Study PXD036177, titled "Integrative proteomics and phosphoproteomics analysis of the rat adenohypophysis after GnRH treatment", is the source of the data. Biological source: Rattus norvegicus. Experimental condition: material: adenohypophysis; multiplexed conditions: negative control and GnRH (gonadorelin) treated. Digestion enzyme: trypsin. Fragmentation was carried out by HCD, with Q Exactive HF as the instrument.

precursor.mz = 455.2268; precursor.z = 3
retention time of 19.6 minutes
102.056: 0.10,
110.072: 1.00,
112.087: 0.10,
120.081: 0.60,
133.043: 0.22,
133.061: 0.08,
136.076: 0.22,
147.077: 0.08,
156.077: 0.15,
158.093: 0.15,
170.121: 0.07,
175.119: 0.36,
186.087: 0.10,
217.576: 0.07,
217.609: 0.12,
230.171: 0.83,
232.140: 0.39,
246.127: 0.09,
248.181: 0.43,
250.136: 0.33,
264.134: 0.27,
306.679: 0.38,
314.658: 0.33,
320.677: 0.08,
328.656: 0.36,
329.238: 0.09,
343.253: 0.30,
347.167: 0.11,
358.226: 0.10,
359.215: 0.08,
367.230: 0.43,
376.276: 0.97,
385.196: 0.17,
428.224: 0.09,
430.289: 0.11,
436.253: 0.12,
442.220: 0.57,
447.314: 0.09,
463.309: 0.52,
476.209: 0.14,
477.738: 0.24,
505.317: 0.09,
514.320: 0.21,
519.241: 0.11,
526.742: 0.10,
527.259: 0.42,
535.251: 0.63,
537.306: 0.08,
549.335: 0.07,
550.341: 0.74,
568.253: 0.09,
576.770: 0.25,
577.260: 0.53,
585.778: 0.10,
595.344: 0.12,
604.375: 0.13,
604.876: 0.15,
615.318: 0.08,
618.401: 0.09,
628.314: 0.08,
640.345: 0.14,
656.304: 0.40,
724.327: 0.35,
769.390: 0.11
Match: (+229.16)-HC(+57.02)IFTEDGR
P(correct): 99%
Modified residues: a TMT 6/10/11-plex tag on the N-terminus and carbamidomethylation on C2; Elemental formula: C55[13C]4H91N16[15N]O18S; Explained intensity: 39%; Bonds covered: 8 of 8; Precursor neutral mass: 1362.659 Da; Residues whose order the peaks leave open: none
Peak labels:
102.056: 0.10 (E immonium),
110.072: 1.00 (H immonium),
112.087: 0.10 (R-NH3 immonium),
120.081: 0.60 (F immonium),
133.043: 0.22 (C(cam) immonium),
133.061: 0.08 (unassigned),
136.076: 0.22 (unassigned),
147.077: 0.08 (unassigned),
156.077: 0.15 (unassigned),
158.093: 0.15 (y1-NH3),
170.121: 0.07 (unassigned),
175.119: 0.36 (y1),
186.087: 0.10 (unassigned),
217.576: 0.07 (unassigned),
217.609: 0.12 (unassigned),
230.171: 0.83 (cleaved tag),
232.140: 0.39 (y2),
246.127: 0.09 (unassigned),
248.181: 0.43 (unassigned),
250.136: 0.33 (unassigned),
264.134: 0.27 (b2 2+),
306.679: 0.38 (unassigned),
314.658: 0.33 (unassigned),
320.677: 0.08 (b3 2+),
328.656: 0.36 (unassigned),
329.238: 0.09 (unassigned),
343.253: 0.30 (unassigned),
347.167: 0.11 (y3),
358.226: 0.10 (unassigned),
359.215: 0.08 (unassigned),
367.230: 0.43 (b1),
376.276: 0.97 (unassigned),
385.196: 0.17 (unassigned),
428.224: 0.09 (unassigned),
430.289: 0.11 (unassigned),
436.253: 0.12 (unassigned),
442.220: 0.57 (unassigned),
447.314: 0.09 (unassigned),
463.309: 0.52 (unassigned),
476.209: 0.14 (y4),
477.738: 0.24 (unassigned),
505.317: 0.09 (unassigned),
514.320: 0.21 (unassigned),
519.241: 0.11 (unassigned),
526.742: 0.10 (unassigned),
527.259: 0.42 (b2),
535.251: 0.63 (unassigned),
537.306: 0.08 (unassigned),
549.335: 0.07 (unassigned),
550.341: 0.74 (unassigned),
568.253: 0.09 (unassigned),
576.770: 0.25 (unassigned),
577.260: 0.53 (y5),
585.778: 0.10 (unassigned),
595.344: 0.12 (unassigned),
604.375: 0.13 (unassigned),
604.876: 0.15 (unassigned),
615.318: 0.08 (unassigned),
618.401: 0.09 (unassigned),
628.314: 0.08 (unassigned),
640.345: 0.14 (b3),
656.304: 0.40 (unassigned),
724.327: 0.35 (y6),
769.390: 0.11 (unassigned)